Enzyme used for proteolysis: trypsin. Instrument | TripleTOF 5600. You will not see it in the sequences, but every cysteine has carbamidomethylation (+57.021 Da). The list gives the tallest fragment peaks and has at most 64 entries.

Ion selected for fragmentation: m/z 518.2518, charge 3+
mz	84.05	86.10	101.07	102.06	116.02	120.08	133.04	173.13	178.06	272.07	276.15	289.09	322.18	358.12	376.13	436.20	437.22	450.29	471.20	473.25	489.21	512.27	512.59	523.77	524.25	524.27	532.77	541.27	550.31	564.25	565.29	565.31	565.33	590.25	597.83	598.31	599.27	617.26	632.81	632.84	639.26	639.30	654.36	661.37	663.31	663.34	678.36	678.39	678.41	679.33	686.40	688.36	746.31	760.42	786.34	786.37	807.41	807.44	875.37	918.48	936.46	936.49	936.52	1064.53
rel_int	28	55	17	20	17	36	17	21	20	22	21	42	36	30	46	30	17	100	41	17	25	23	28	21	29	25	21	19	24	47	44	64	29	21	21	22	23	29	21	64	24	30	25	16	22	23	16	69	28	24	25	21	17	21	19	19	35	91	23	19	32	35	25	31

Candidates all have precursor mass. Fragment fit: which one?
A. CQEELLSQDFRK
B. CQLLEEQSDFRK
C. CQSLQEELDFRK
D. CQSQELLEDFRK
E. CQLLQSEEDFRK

Choice C, CQSLQEELDFRK. How many b and y ions match? 4 for A, 4 for B, 13 for C, 7 for D and 4 for E.

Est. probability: 99%
Fragment ions: 450.29 is y3, 565.31 is y4, 678.39 is y5, 807.44 is y6, 936.49 is y7, 1064.53 is y8, 532.77 is y8²⁺, 632.84 is y10²⁺, 289.09 is b2, 376.13 is b3, 489.21 is b4, 617.26 is b5, 746.31 is b6, 661.37 is y5-NH3, 918.48 is y7-H2O, 523.77 is y8-H2O²⁺, 524.25 is y8-NH3²⁺, 272.07 is b2-NH3, 358.12 is b3-H2O, 471.20 is b4-H2O, 599.27 is b5-H2O, 133.04 is a1, 512.59 is parent-NH3³⁺, 86.10 is L/I immonium, 102.06 is E immonium, 120.08 is F immonium, 524.27 is y8-H2O²⁺+i